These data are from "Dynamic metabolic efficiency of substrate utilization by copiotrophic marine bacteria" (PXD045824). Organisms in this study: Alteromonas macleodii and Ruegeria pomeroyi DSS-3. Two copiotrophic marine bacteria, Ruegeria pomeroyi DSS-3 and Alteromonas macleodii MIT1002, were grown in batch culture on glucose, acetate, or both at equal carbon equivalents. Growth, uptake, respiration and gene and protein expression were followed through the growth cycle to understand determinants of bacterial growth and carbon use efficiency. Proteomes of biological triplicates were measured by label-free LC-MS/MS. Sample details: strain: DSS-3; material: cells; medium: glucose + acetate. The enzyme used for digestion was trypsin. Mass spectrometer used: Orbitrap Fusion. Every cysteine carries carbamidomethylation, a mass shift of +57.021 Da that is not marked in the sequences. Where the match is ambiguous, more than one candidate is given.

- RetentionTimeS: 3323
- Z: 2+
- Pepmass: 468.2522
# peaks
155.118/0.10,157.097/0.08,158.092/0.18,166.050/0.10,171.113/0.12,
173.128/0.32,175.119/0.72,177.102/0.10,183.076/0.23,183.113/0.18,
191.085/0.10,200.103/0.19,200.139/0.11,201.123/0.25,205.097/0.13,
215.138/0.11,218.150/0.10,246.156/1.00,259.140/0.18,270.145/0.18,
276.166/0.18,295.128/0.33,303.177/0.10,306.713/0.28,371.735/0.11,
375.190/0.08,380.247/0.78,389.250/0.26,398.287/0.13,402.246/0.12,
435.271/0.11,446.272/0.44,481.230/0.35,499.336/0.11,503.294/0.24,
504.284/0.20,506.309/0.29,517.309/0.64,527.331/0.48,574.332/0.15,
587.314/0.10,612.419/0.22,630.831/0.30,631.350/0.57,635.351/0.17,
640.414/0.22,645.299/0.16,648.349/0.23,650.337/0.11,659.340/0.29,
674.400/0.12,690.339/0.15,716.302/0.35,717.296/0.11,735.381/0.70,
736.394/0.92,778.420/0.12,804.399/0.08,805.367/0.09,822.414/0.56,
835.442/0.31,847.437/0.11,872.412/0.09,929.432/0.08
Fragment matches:
* 175.119 = y1 +R
* 276.166 = y2 +T
* 389.250 = y3 +L
* 446.272 = y4 +G
* 517.309 = y5 +A
* 648.349 = y6 +M
* 735.381 = y7 +S
* 822.414 = y8 +S
* 201.123 = b2 +LS
* 158.092 = y1-17
* 259.140 = y2-17
* 804.399 = y8-18
* 183.113 = b2-18
* 270.145 = b3-18
* 173.128 = a2
Leading candidate: LSSMAGLTR (high)
Molecular formula: C38H70N12O13S
Precursor error: -0.8 ppm
Matched intensity: 32%
Organism: Ruegeria pomeroyi
Precursor neutral mass: 934.490 Da
Apparently also in the isolation window: AQTEAFLR [z=2] - b2 200.103, y3 435.271, y4 506.309, y5 635.351, y6 736.394